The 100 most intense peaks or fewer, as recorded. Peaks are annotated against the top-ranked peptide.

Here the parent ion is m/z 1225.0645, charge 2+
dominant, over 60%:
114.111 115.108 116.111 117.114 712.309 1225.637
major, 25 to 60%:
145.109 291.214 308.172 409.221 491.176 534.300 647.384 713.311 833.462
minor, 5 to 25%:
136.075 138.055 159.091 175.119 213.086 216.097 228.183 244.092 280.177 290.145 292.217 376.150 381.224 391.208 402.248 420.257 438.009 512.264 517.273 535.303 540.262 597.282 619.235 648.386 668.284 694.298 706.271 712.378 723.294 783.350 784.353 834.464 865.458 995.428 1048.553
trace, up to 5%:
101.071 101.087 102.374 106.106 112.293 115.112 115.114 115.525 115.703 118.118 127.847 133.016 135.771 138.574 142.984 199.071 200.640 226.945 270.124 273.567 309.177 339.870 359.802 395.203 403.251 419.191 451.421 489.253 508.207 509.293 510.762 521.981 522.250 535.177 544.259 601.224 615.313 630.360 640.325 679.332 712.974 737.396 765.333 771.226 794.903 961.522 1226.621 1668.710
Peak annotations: imm. Q 101.071, reporter ion 114.111, reporter ion 115.108, reporter ion 115.112, reporter ion 115.114, reporter ion 116.111, reporter ion 117.114, reporter ion iso1 118.118, imm. Y 136.075, cleaved tag 145.109, imm. W 159.091, internal PD 213.086, internal QS 216.097, internal DQ 244.092, a1 280.177, y1 291.214, y1 iso1 292.217, b1 308.172, b1 iso1 309.177, internal PDY 376.150, a2 381.224, b2-H2O 391.208, y2-H2O 402.248, y2-H2O iso1 403.251, b2 409.221, y2 420.257, internal PDYD 491.176, a3 512.264, y3-NH3 517.273, b3-H2O 522.250, y3 534.300, y3 iso1 535.303, b3 540.262, b4 597.282, internal PDYDQ 619.235, y4-NH3 630.360, y4 647.384, y4 iso1 648.386, b5-H2O 694.298, internal PDYDQS 706.271, b5 712.309, b5 iso1 713.311, b6-H2O 765.333, b6 783.350, b6 iso1 784.353, y5 833.462, y5 iso1 834.464, y6 961.522, b8 995.428, y7 1048.553
Candidates, best first: {"(itraq4)-YTMGDAPDYDQSQWLNEK(itraq4)": "99%"}
Monoisotopic mass: 2448.1147 Da; Intensity explained: 78%; Source protein: Glutathione S-transferase Mu 7 (Gstm7, Q80W21); Residues: 33-50; Precursor neutral mass: 2448.114 Da; Order not fixed by the main ion series: P7-D8, Y9-Q11

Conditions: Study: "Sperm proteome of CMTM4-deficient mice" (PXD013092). The sample was sourced from Mus musculus. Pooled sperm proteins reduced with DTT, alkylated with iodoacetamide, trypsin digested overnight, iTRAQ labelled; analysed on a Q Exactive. Sample conditions: material: sperm; itraq mix: Cmtm4 knockout and wild type. Peptides were produced with trypsin as the protease. What were the spectra measured on? Q Exactive.